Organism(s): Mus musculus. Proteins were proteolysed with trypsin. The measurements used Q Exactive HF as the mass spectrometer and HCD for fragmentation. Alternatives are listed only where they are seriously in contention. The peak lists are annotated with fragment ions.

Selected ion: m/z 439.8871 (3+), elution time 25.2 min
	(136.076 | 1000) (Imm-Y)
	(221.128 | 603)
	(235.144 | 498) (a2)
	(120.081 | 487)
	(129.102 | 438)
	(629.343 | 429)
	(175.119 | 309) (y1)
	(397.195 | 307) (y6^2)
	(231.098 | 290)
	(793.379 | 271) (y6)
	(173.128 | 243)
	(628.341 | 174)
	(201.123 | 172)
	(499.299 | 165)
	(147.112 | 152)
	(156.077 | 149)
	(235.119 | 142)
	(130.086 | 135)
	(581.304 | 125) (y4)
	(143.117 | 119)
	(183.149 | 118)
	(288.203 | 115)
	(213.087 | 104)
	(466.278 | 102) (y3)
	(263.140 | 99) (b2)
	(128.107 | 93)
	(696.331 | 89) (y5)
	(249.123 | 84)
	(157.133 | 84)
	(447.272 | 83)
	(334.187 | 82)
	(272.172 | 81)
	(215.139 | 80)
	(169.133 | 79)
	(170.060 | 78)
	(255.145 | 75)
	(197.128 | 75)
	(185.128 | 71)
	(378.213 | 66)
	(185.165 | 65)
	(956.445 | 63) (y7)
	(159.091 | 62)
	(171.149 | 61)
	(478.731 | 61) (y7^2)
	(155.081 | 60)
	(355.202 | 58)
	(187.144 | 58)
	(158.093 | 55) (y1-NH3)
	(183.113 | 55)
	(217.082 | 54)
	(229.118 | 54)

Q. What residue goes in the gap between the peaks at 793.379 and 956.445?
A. The separation is 163.066, consistent with tyrosine (Y) at residue mass 163.063.

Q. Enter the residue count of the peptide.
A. It has 10 residues.

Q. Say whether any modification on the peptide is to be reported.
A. Nope.

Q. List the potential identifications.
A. VYVYPDDKYR
Chance of being right: 99%

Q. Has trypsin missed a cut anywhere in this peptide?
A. 1 altogether: after K8.